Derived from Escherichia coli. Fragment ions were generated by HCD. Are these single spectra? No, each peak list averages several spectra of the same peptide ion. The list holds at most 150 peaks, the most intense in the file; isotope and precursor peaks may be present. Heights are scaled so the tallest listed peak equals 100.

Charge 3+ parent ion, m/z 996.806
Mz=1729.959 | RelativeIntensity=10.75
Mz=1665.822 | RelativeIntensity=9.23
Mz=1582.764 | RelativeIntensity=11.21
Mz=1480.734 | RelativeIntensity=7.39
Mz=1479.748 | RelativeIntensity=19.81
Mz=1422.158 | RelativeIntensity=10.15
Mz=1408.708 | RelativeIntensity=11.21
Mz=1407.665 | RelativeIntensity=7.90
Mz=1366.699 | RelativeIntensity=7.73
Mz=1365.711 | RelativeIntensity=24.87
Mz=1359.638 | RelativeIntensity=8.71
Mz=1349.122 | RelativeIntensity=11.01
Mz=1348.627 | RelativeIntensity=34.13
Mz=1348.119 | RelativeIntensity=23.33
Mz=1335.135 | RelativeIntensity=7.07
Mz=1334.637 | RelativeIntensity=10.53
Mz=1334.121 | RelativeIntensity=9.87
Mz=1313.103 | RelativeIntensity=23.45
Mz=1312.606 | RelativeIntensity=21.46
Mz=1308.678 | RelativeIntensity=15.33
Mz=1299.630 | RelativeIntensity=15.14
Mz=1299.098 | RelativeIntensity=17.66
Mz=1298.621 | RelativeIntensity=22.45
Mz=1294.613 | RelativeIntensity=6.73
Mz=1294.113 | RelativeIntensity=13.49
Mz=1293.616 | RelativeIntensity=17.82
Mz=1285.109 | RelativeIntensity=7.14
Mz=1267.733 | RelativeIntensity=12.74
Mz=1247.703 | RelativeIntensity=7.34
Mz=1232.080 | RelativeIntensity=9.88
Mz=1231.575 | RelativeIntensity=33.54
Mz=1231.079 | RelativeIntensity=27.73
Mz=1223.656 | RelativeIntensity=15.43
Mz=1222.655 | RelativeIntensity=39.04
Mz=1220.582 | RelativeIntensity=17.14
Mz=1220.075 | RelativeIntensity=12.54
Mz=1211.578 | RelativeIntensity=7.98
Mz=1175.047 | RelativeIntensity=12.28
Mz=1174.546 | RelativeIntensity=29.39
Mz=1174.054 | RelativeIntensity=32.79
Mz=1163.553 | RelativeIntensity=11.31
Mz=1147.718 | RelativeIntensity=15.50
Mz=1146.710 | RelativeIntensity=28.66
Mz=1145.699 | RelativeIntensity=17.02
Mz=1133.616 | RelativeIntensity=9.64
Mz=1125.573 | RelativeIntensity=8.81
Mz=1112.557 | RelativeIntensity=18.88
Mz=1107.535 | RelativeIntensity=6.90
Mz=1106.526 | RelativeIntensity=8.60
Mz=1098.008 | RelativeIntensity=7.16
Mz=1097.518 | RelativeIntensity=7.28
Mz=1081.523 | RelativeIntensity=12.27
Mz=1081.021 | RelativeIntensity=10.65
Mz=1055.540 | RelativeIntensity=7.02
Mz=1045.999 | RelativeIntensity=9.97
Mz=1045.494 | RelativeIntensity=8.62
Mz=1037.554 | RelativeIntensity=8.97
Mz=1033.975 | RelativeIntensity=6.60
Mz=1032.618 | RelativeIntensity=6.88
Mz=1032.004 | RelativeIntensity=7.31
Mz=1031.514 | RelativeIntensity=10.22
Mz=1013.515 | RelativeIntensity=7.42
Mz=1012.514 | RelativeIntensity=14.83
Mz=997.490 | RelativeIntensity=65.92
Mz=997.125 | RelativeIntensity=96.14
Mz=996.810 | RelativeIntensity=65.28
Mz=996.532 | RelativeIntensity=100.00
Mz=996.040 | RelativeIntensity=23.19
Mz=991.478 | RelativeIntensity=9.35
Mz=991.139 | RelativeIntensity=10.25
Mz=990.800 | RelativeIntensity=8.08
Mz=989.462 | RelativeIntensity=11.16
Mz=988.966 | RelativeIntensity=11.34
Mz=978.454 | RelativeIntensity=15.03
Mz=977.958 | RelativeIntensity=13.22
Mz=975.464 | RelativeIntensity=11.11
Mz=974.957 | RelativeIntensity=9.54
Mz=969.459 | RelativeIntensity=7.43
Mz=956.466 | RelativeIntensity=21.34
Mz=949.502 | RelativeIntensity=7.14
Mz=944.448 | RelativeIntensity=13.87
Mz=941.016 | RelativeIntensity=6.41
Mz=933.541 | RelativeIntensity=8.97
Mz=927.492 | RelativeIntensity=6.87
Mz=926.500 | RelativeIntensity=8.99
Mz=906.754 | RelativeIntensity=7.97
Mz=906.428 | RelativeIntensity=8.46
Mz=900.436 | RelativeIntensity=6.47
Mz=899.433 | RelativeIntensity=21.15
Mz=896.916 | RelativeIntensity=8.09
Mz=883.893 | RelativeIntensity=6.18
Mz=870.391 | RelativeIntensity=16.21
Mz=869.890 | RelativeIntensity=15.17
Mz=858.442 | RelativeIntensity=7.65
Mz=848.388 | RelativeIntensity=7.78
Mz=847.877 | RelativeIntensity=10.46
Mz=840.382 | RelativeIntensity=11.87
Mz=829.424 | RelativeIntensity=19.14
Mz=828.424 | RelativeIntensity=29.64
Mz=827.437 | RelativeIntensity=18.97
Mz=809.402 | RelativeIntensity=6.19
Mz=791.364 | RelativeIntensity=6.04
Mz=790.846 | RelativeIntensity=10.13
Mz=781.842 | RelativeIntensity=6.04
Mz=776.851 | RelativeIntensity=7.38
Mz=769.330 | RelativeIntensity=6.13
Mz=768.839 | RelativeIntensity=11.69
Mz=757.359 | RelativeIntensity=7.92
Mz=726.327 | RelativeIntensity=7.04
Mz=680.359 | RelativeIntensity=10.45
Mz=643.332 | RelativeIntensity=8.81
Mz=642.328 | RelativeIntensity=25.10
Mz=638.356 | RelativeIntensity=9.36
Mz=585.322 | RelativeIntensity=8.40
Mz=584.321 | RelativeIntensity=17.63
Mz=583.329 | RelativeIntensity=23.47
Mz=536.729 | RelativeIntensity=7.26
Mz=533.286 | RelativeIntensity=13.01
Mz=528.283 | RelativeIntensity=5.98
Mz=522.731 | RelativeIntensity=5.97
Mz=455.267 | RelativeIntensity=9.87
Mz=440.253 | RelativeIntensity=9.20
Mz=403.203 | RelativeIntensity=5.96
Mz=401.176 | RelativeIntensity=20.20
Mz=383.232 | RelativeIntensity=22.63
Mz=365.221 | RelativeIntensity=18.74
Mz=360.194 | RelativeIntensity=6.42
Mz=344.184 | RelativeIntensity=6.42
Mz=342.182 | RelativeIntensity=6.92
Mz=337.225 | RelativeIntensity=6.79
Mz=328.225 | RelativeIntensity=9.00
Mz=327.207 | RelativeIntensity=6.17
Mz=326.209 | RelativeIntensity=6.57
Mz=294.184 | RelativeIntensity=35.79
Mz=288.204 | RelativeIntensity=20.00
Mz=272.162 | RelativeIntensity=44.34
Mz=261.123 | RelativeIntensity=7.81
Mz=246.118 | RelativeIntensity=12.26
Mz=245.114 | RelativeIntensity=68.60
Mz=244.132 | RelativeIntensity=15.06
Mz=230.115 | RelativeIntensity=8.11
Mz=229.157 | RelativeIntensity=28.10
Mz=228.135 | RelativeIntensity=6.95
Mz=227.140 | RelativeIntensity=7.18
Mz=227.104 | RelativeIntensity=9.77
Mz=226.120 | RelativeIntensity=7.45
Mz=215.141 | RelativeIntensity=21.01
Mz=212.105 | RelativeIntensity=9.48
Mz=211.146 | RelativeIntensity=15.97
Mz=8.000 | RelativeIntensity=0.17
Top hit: SALMFNLQEPYFTWPLIAADGGYAFK plus a potassium ion in place of a proton (+37.956 Da), site not determined
How sure: firm, 99%
Close rivals: -
Species: Escherichia coli
Assigned peaks: 272.162 b3, 294.184 y2, 365.221 y3, 403.203 b4, 528.283 y4, 642.328 y6, 643.332 y6+i, 757.359 y7, 899.433 y9, 900.436 y9+i, 906.428 y23³⁺, 906.754 y23³⁺+i, 990.800 precursor-H2O³⁺, 991.139 precursor-H2O³⁺+i, 991.478 precursor-H2O³⁺+2i, 996.810 precursor³⁺, 1012.514 y10, 1013.515 y10+i, 1033.975 y18-NH3²⁺, 1097.518 y19-H2O²⁺, 1098.008 y19-H2O²⁺+i, 1106.526 y19²⁺, 1211.578 y21-NH3²⁺, 1220.075 y21²⁺, 1220.582 y21²⁺+i, 1222.655 y12, 1223.656 y12+i, 1285.109 y22-NH3²⁺, 1293.616 y22²⁺, 1294.113 y22²⁺+i, 1294.613 y22²⁺+2i, 1408.708 y13